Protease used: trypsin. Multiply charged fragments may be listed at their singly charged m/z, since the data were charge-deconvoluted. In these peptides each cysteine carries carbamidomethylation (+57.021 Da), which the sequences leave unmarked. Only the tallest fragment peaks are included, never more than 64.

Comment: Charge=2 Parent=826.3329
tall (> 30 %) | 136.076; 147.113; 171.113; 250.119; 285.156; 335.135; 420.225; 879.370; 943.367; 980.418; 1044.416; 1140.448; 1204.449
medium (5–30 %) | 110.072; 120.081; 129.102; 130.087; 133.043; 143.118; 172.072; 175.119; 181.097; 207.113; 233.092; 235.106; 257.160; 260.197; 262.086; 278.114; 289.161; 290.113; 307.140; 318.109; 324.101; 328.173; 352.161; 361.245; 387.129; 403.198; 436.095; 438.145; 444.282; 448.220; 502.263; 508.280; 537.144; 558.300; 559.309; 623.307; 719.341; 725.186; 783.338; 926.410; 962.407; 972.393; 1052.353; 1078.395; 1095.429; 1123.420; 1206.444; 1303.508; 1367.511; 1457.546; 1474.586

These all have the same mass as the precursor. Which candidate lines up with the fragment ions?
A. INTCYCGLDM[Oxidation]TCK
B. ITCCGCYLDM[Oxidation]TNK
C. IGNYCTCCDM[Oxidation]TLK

C = IGNYCTCCDM[Oxidation]TLK.

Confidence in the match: confident, 99%
Peak labels: 129.102 (y1-H2O) | 130.087 (y1-NH3) | 133.043 (imm. C(cam)) | 136.076 (imm. Y) | 143.118 (a2) | 147.113 (y1) | 171.113 (b2) | 172.072 (int GN) | 250.119 (int NY-CO) | 257.160 (a3) | 260.197 (y2) | 262.086 (int CT) | 278.114 (int NY) | 285.156 (b3) | 324.101 (int YC) | 335.135 (int GNY) | 361.245 (y3) | 420.225 (a4) | 436.095 (int CCD) | 438.145 (int NYC) | 444.282 (y4-CH4SO) | 448.220 (b4) | 508.280 (y4) | 537.144 (int TCCD) | 559.309 (y5-CH4SO) | 623.307 (y5) | 719.341 (y6-CH4SO) | 783.338 (y6) | 879.370 (y7-CH4SO) | 943.367 (y7) | 980.418 (y8-CH4SO) | 1044.416 (y8) | 1140.448 (y9-CH4SO) | 1204.449 (y9) | 1303.508 (y10-CH4SO) | 1367.511 (y10) | 1474.586 (y12-CH4SO)